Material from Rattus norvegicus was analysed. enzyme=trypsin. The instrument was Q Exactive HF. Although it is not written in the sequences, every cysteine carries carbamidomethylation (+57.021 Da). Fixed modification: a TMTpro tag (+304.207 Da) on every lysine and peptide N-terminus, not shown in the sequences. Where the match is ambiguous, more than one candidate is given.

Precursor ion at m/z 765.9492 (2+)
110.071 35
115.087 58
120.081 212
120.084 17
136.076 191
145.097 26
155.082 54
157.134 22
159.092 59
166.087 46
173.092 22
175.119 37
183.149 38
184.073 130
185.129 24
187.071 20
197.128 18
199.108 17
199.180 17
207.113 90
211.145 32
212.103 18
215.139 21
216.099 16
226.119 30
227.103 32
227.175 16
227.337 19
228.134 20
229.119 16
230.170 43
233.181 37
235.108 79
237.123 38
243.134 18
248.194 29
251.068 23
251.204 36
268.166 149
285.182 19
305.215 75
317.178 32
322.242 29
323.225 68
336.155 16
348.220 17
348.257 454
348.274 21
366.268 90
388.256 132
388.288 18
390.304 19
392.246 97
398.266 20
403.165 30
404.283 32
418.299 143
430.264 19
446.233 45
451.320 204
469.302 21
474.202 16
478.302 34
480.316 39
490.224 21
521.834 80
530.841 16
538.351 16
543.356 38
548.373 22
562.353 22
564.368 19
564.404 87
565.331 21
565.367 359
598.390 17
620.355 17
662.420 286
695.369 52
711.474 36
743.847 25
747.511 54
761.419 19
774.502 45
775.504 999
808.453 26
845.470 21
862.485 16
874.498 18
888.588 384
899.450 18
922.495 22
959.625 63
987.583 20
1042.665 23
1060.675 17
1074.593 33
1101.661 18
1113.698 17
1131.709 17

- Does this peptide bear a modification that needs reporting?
  The answer is no.

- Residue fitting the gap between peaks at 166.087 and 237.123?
  The interval measures 71.036 and matches alanine (A), residue mass 71.037.

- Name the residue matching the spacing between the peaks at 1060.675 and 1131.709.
  The observed gap, 71.034, agrees with the residue mass of alanine (A), 71.037.

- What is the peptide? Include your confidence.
  LFPLLATAYAF
Chance of being right: 0.99

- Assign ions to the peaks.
  b4 775.504; b5 888.588; b2 565.367; b3 662.420; imm. F 120.081; imm. Y 136.076; b1 418.299; int(AY-CO) 207.113; int(AY) 235.108; tag ion 305.215; b6 959.625; int(AT-H2O) 155.082; a4 747.511; y1 166.087; int(PL-CO) 183.149; y2 237.123; int(PL) 211.145; int(AT-CO) 145.097; int(LA) 185.129; b7-H2O 1042.665; int(AT) 173.092; int(LA-CO) 157.134; a1 390.304; int(LL-CO) 199.180; b7 1060.675; b8 1131.709; b8-H2O 1113.698; int(TAY) 336.155; int(LL) 227.175

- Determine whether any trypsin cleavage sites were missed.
  No missed cleavages.

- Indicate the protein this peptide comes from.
  Peroxisomal acyl-coenzyme A oxidase 1 (Acox1, P07872), residues 331 to 341.

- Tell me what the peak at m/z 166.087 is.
  The ion y1 accounts for m/z 166.087: the last residue (F), charge 1+.

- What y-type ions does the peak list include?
  y1 and y2.